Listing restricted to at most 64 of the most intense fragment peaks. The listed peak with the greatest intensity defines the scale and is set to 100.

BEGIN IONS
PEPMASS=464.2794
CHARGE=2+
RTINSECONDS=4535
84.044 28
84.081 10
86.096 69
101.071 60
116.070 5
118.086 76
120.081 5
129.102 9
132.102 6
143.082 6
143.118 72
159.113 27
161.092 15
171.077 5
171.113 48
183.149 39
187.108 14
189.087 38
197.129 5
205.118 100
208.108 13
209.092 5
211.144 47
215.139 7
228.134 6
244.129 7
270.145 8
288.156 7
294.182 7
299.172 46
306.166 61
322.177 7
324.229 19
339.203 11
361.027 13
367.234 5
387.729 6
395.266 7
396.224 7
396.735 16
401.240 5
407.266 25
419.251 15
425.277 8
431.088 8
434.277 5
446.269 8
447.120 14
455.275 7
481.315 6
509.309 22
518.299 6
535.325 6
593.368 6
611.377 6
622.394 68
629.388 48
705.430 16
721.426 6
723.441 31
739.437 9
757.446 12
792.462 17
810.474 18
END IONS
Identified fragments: 84.044: Q-NH3 immonium; 86.096: L/I immonium; 101.071: Q immonium; 118.086: y(1); 143.118: a(2); 161.092: int TS-CO; 171.077: int TS-H2O; 171.113: b(2); 183.149: int PL-CO; 187.108: y(2)-H2O; 189.087: int TS; 197.129: int LT-H2O; 205.118: y(2); 211.144: int PL; 215.139: int LT; 228.134: int VQ; 288.156: y(3)-H2O; 299.172: b(3); 306.166: y(3); 324.229: int PLL; 339.203: int QPL; 396.224: b(4); 401.240: y(4)-H2O; 419.251: y(4); 425.277: int PLLT; 455.275: parent-H2O(2+); 481.315: a(5); 509.309: b(5); 611.377: y(6)-H2O; 622.394: b(6); 629.388: y(6); 705.430: b(7)-H2O; 723.441: b(7); 739.437: y(7)-H2O; 757.446: y(7); 792.462: b(8)-H2O; 810.474: b(8)
Leading candidate: AVQPLLTSV - 0.99
Modifications: none
Molecular formula: C42H74N10O13
Calculated mass: 926.5437 Da
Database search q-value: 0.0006
Protein's organism: Homo sapiens
Precursor neutral mass: 926.544 Da

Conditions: Sample organism: Homo sapiens. Sample conditions: run type: fraction series; strain: SK-N-MC expressing HLA-A*02:01; material: cells; health: Ewing sarcoma; treatment: interferon gamma; dose: 100 IU/mL; time: 24 h; extract: HLA class I peptides (bb7.2 immunoprecipitation); fraction: 1. The workflow contained no protease digestion step. Note that the data were acquired on Orbitrap Fusion with HCD fragmentation.